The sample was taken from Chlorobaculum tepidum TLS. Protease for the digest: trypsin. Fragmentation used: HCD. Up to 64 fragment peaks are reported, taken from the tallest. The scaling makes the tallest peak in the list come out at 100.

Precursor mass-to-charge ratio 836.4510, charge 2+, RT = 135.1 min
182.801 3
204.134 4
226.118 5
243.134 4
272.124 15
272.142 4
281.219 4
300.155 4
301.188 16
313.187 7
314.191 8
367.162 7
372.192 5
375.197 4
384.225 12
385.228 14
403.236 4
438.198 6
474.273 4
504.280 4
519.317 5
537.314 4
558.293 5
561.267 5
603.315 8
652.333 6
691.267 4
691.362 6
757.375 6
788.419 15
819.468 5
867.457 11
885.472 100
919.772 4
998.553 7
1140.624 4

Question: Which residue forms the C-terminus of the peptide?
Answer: Lysine, symbol K.

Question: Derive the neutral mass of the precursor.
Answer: Mass (neutral) 1670.887 Da, computed as (m/z − 1.00728) × 2.

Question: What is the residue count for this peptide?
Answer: Length: 17 residues.

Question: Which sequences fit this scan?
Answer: {"AAELFAALPPGDATLSK": "99%"}

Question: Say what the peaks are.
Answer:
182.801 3 n/a
204.134 4 n/a
226.118 5 n/a
243.134 4 int EL
272.124 15 b3
272.142 4 n/a
281.219 4 n/a
300.155 4 n/a
301.188 16 n/a
313.187 7 n/a
314.191 8 n/a
367.162 7 int PPGD
372.192 5 n/a
375.197 4 n/a
384.225 12 n/a
385.228 14 n/a
403.236 4 int LFAA
438.198 6 int PPGDA
474.273 4 n/a
504.280 4 n/a
519.317 5 y5
537.314 4 n/a
558.293 5 n/a
561.267 5 n/a
603.315 8 b6
652.333 6 n/a
691.267 4 n/a
691.362 6 y7
757.375 6 n/a
788.419 15 y8
819.468 5 n/a
867.457 11 y9-18
885.472 100 y9
919.772 4 n/a
998.553 7 y10
1140.624 4 y12